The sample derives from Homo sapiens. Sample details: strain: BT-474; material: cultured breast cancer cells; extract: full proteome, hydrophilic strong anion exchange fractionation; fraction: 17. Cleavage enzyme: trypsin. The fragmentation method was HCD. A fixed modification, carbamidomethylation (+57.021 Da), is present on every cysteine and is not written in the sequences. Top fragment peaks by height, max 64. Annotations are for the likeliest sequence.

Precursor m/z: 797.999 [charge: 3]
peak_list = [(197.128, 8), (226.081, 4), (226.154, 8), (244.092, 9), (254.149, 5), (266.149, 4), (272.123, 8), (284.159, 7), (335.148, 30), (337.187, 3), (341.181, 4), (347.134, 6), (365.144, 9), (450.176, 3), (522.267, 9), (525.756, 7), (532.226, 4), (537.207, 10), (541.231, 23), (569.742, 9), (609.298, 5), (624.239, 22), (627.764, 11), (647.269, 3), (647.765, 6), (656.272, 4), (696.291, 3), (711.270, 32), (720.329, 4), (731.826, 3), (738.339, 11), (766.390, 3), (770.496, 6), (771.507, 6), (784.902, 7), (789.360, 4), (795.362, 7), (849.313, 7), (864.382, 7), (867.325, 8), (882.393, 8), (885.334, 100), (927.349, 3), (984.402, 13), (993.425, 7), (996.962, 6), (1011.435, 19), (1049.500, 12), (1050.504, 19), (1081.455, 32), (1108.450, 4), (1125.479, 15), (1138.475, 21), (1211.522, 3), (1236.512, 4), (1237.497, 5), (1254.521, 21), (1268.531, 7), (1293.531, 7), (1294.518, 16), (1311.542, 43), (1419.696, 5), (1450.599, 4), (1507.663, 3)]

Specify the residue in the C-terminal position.
Arginine, symbol R.

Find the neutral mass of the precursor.
2390.975 Da, found by subtracting 1.00728 from the m/z and multiplying the difference by 3.

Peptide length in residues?
Residue count: 22.

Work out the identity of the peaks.
y8 at 885.334 | b12 at 1311.542 | y6 at 711.270 | y10 at 1081.455 | y2 at 335.148 | y10²⁺ at 541.231 | y5 at 624.239 | y11 at 1138.475 | b11 at 1254.521 | b9 at 1011.435 | b12-NH3 at 1294.518 | b10 at 1125.479 | y9 at 984.402 | b6 at 738.339 | b11²⁺ at 627.764 | y4 at 537.207 | internal EN at 244.092 | b4 at 522.267 | y11²⁺ at 569.742 | internal PV at 197.128 | y8-H2O at 867.325 | b8 at 882.393 | b2 at 272.123 | b7 at 795.362 | b12-H2O at 1293.531 | b8-H2O at 864.382 | internal PVS at 284.159 | b9-H2O at 993.425 | b12-NH3²⁺ at 647.765 | y6-H2O²⁺ at 347.134 | internal GPV at 254.149 | b11-NH3 at 1237.497 | b5 at 609.298 | b6-H2O at 720.329 | internal EN-H2O at 226.081 | b11-H2O at 1236.512 | internal PVS-H2O at 266.149 | y10-H2O²⁺ at 532.226 | b12²⁺ at 656.272 | internal GPVS at 341.181 | b10-NH3 at 1108.450 | b13-NH3²⁺ at 696.291 | b14 at 1507.663 | y18-NH3²⁺ at 927.349 | y3 at 450.176 | b12-H2O²⁺ at 647.269

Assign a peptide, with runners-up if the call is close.
(+43.01)-DLLHSEGSENEGPVSSSSSDCR 99%

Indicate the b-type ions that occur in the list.
b2, b4, b5, b6, b7, b8, b9, b10, b11, b12 and b14.

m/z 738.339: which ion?
At m/z 738.339: b6, corresponding to the first 6 residues (DLLHSE), charge 1+.

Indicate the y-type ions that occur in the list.
y2, y3, y4, y5, y6, y8, y9, y10 and y11.